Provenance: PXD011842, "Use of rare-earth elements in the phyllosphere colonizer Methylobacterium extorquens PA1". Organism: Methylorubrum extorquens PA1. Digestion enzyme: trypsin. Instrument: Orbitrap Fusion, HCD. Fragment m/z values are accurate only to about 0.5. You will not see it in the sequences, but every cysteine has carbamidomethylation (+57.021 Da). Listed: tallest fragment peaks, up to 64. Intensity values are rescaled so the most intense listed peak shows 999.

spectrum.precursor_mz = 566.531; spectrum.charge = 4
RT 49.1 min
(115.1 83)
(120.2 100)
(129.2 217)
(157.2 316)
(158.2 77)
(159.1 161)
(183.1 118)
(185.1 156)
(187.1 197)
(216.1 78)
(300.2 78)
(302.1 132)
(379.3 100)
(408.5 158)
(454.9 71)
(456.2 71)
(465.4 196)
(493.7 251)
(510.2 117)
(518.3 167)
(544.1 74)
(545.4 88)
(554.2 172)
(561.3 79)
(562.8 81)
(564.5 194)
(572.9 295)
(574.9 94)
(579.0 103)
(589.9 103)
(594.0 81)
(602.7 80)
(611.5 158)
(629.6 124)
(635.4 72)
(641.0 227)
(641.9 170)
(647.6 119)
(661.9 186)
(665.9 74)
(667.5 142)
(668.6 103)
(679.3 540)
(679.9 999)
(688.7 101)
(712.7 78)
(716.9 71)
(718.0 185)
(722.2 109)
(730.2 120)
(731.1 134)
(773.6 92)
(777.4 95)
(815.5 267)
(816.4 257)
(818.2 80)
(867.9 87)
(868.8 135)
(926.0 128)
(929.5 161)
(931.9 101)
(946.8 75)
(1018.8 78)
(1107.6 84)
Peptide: AIDADFEK[Carbamyl]ADSKNPAHYSIK [very weak]; or [Carbamyl]-AIDADFEKADSKNPAHYSIK [very weak]
Measured neutral mass: 2262.095 Da
Peaks accounted for (top candidate):
(115.1 83) "?"
(120.2 100) "imm. F"
(129.2 217) "?"
(157.2 316) "a2"
(158.2 77) "?"
(159.1 161) "?"
(183.1 118) "?"
(185.1 156) "b2"
(187.1 197) "?"
(216.1 78) "?"
(300.2 78) "b3"
(302.1 132) "?"
(379.3 100) "?"
(408.5 158) "y7 2+"
(454.9 71) "?"
(456.2 71) "?"
(465.4 196) "y8 2+"
(493.7 251) "?"
(510.2 117) "y4"
(518.3 167) "?"
(544.1 74) "?"
(545.4 88) "?"
(554.2 172) "?"
(561.3 79) "?"
(562.8 81) "?"
(564.5 194) "?"
(572.9 295) "y10 2+"
(574.9 94) "?"
(579.0 103) "?"
(589.9 103) "?"
(594.0 81) "?"
(602.7 80) "?"
(611.5 158) "?"
(629.6 124) "?"
(635.4 72) "?"
(641.0 227) "?"
(641.9 170) "?"
(647.6 119) "y5"
(661.9 186) "?"
(665.9 74) "y12 2+"
(667.5 142) "?"
(668.6 103) "?"
(679.3 540) "?"
(679.9 999) "?"
(688.7 101) "?"
(712.7 78) "?"
(716.9 71) "?"
(718.0 185) "?"
(722.2 109) "?"
(730.2 120) "?"
(731.1 134) "?"
(773.6 92) "b14 2+"
(777.4 95) "?"
(815.5 267) "y7"
(816.4 257) "?"
(818.2 80) "?"
(867.9 87) "?"
(868.8 135) "?"
(926.0 128) "?"
(929.5 161) "y8"
(931.9 101) "?"
(946.8 75) "y16 2+"
(1018.8 78) "?"
(1107.6 84) "?"